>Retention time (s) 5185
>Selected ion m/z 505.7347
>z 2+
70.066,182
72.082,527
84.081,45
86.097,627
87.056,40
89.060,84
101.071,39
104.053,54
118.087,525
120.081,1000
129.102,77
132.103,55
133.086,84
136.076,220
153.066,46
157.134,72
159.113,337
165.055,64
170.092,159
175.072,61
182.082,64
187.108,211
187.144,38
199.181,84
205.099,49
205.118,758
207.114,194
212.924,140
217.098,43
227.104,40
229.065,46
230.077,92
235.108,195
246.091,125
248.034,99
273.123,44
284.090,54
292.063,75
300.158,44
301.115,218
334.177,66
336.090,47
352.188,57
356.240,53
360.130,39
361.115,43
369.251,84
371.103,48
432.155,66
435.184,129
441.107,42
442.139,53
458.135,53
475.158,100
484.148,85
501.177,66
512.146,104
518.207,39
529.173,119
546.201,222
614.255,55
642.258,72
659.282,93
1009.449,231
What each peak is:
118.087	y1
205.118	y2
352.188	y3
246.091	b2
360.130	b3
475.158	b4
546.201	b5
659.282	b6
187.108	y2-18
334.177	y3-18
229.065	b2-17
458.135	b4-17
529.173	b5-17
642.258	b6-17
87.056	a1
518.207	a5
207.114	FS-28 internal
217.098	FS-18 internal
230.077	ND internal
235.108	FS internal
300.158	DAI internal
301.115	NDA internal
432.155	MNDA internal
72.082	Imm-V
86.097	Imm-L/I
104.053	Imm-M
120.081	Imm-F
Candidate peptides: {"NMNDAIFSV": "firm"}
Mods: none
Calculated monoisotopic mass: 1009.4539 Da
Cleavages seen: 7 of 8
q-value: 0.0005
From protein: Jerky protein homolog (JRK, O75564)
Organism: Homo sapiens
Observed mass: 1009.455 Da
Order not fixed by the main ion series: N1-M2

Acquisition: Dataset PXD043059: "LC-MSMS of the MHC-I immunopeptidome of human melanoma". Taxon: Homo sapiens. Conditions of this sample: extract: MHC class I immunoprecipitated peptides. The analysis was done without digesting the sample with a protease. Run on orbitrap.